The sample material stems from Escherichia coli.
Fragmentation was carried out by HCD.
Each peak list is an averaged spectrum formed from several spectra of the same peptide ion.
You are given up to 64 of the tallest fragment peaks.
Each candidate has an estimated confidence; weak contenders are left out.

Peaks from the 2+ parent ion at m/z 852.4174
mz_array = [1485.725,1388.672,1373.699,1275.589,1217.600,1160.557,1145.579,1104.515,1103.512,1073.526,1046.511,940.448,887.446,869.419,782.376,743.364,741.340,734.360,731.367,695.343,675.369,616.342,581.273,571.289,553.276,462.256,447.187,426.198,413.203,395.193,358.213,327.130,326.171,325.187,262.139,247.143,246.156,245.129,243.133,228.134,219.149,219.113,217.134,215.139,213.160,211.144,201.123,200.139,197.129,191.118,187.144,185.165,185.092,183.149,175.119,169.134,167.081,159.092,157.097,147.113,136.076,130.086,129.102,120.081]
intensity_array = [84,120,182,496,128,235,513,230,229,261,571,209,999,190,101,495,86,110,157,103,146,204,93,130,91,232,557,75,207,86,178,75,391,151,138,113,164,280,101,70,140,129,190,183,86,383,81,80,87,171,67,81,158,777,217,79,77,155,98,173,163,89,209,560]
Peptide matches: {"FAPLN(+0.98)SWPDNVSLDK": "99%"}
Modified residues: deamidation on N5 | Matched intensity: 41% | Bond coverage: 10 of 14 | Protein's organism: Escherichia coli
Assignments:
120.081 imm F
129.102 y1-H2O
130.086 y1-NH3
147.113 y1
159.092 imm W
191.118 a2
219.113 b2
262.139 y2
326.171 PLN(+0.98) internal
327.130 PDN internal
413.203 PLN(+0.98)S internal
426.198 PDNV internal
462.256 y4
675.369 y6
734.360 y13-H2O^2
743.364 y13^2
887.446 y8
1073.526 y9
1160.557 y10
1275.589 y11
1388.672 y12
1485.725 y13